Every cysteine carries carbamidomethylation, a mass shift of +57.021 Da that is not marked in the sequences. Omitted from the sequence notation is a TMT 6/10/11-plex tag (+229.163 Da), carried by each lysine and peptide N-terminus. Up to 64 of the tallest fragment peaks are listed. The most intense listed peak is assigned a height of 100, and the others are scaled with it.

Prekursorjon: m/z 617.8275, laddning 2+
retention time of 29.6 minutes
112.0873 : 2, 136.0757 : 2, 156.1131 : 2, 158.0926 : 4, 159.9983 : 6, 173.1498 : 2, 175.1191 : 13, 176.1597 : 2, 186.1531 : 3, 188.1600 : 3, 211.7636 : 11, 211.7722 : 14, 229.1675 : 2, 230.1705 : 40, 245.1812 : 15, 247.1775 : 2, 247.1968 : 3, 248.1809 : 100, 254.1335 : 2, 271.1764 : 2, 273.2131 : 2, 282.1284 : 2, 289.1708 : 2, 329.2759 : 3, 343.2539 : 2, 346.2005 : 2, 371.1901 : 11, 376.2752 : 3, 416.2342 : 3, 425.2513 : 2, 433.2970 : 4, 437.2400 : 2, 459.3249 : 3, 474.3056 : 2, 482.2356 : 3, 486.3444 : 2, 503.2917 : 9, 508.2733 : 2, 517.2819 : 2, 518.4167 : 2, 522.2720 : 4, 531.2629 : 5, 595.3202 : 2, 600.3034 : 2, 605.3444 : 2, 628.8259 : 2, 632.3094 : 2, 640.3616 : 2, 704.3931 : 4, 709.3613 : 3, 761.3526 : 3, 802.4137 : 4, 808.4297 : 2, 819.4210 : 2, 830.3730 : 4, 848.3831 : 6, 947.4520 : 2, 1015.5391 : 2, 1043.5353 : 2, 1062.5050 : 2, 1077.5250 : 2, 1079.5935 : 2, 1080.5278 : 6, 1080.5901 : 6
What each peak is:
| m/z | ion |
|---|---|
| 112.0873 | imm R-NH3 |
| 158.0926 | y(1)-NH3 |
| 175.1191 | y(1) |
| 230.1705 | cleaved tag |
| 271.1764 | y(2)-NH3 |
| 273.2131 | a(1) |
| 416.2342 | b(2) |
| 474.3056 | y(4) |
| 531.2629 | b(3) |
| 632.3094 | b(4) |
| 704.3931 | y(6) |
| 761.3526 | b(5) |
| 819.4210 | y(7) |
| 830.3730 | b(6)-H2O |
| 848.3831 | b(6) |
| 947.4520 | b(7) |
Call: ADDTESVIR, probability 0.90
Formula: C48[13C]4H88N13[15N]O20
Theoretical neutral mass: 1233.6404 Da
Explained intensity: 26%
Bonds covered: 7 of 8
Observed mass: 1233.640 Da
Order not shown by the fragments: A1-D2

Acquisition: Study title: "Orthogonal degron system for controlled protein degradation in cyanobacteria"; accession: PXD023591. Sample origin: Synechococcus elongatus PCC 7942 = FACHB-805. Conditions of this sample: strain: PCC 7942; method: TMT labelling, nanoLC-MS/MS Q Exactive HF-X, HCD DDA; mixed conditions: uninduced, 2 h induced, 4 h induced degron system (3 replicates each). Enzyme used for proteolysis: trypsin.